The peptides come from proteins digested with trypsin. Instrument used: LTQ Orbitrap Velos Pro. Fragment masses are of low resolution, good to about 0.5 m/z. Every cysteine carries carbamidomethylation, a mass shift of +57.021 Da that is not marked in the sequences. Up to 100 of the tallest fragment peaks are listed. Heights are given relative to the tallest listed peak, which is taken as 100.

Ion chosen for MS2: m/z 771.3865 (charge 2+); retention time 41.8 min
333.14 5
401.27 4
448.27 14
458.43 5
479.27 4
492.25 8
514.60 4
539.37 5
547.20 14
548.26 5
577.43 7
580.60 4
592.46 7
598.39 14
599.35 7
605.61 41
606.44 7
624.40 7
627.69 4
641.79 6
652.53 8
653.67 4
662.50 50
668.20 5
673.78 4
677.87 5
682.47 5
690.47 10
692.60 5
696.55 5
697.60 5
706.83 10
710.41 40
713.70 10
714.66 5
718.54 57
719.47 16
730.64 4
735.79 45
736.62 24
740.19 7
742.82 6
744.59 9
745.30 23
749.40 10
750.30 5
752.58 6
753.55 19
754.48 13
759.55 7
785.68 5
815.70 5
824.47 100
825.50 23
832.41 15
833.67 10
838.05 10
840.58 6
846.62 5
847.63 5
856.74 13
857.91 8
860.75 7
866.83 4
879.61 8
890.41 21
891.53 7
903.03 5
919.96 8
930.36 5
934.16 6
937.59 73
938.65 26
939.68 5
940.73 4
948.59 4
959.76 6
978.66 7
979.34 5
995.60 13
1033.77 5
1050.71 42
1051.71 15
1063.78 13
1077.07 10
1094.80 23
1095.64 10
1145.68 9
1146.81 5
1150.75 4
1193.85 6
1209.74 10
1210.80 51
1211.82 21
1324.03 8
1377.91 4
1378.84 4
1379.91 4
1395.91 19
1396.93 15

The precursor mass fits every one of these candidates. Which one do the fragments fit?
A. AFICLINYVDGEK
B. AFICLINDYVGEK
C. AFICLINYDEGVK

A - AFICLINYVDGEK. Ion types: b and y; matched: 19 for A, 15 for B and 15 for C.

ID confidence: very strong, 99%
Ions assigned: 448.27: y(4), 547.20: y(5), 710.41: y(6), 824.47: y(7), 937.59: y(8), 1050.71: y(9), 1210.80: y(10), 662.50: y(11)++, 735.79: y(12)++, 492.25: b(4), 605.61: b(5), 718.54: b(6), 832.41: b(7), 995.60: b(8), 1094.80: b(9), 1209.74: b(10), 1395.91: b(12), 692.60: y(6)-H2O, 978.66: b(8)-NH3, 1377.91: b(12)-H2O, 1378.84: b(12)-NH3, 577.43: a(5), 548.26: y(5) isotope, 606.44: b(5) isotope, 719.47: b(6) isotope, 825.50: y(7) isotope, 938.65: y(8) isotope, 1051.71: y(9) isotope, 1095.64: b(9) isotope, 1211.82: y(10) isotope, 1379.91: b(12)-NH3 isotope, 1396.93: b(12) isotope